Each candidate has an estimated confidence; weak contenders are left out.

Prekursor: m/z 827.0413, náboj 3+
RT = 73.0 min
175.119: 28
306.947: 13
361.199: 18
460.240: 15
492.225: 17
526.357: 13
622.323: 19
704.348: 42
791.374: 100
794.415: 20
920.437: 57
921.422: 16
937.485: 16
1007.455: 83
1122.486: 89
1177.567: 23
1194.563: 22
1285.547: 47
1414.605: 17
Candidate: QAATHISLDQEYDSESSQQWR, probability 99%
Monoisotopic mass: 2478.1048 Da | Error: -1.1 ppm | Matched intensity: 90% | Bond coverage: 11 of 20 | From protein: Trafficking protein particle complex 8 (Trappc8, A0A286YCX6) | Residues whose order the peaks leave open: Q1-I6, S7-D9, S17-Q19
Peak labels: 175.119 y1; 361.199 y2; 704.348 y5; 791.374 y6; 920.437 y7; 1007.455 y8; 1122.486 y9; 1285.547 y10; 1414.605 y11; 622.323 b6; 937.485 b9; 1194.563 b11; 492.225 b5-NH3; 460.240 b9-H2O^2; 1177.567 b11-NH3

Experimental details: Derived from Mus musculus. The protein sample was treated with trypsin for digestion. Recorded with HCD fragmentation (instrument: Orbitrap Exploris 480).